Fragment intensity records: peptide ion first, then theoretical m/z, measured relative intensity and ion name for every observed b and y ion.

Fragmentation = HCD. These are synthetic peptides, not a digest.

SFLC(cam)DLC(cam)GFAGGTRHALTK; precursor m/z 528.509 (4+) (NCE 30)
147.113 9 y(1)
235.108 23 b(2)
248.160 12 y(2)
337.861 3 y(10)(3+)
348.192 12 b(3)
361.245 3 y(3)
386.884 2 y(11)(3+)
405.891 1 y(12)(3+)
432.282 2 y(4)
442.259 1 y(8)(2+)
459.235 6 y(13)(3+)
470.770 27 y(9)(2+)
506.288 47 y(10)(2+)
508.222 6 b(4)
569.341 1 y(5)
579.823 18 y(11)(2+)
588.615 4 y(16)(3+)
608.333 100 y(12)(2+)
623.249 24 b(5)
626.310 3 y(17)(3+)
688.349 63 y(13)(2+)
736.333 7 b(6)
744.891 11 y(14)(2+)
802.404 20 y(15)(2+)
882.419 9 y(16)(2+)
940.532 7 y(9)
953.386 4 b(8)
1011.569 5 y(10)

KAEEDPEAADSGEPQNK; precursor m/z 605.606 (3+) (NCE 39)
147.113 16 y(1)
243.637 4 y(4)(2+)
261.156 25 y(2)
400.177 5 b(7)(2+)
458.225 4 b(4)
486.267 100 y(4)
573.251 60 b(5)
573.257 60 y(11)(2+)
670.304 5 b(6)
672.331 18 y(6)
759.363 15 y(7)
799.347 53 b(7)
870.384 23 b(8)
874.390 21 y(8)

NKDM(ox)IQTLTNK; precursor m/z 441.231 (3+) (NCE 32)
131.081 1 y(2)(2+)
147.113 56 y(1)
238.147 4 y(4)(2+)
243.145 26 b(2)
253.107 18 b(4)(2+)
261.156 60 y(2)
358.172 36 b(3)
362.203 87 y(3)
505.208 100 b(4)
540.274 4 y(9)(2+)
576.335 87 y(5)
604.321 10 y(10)(2+)
618.292 28 b(5)
704.394 19 y(6)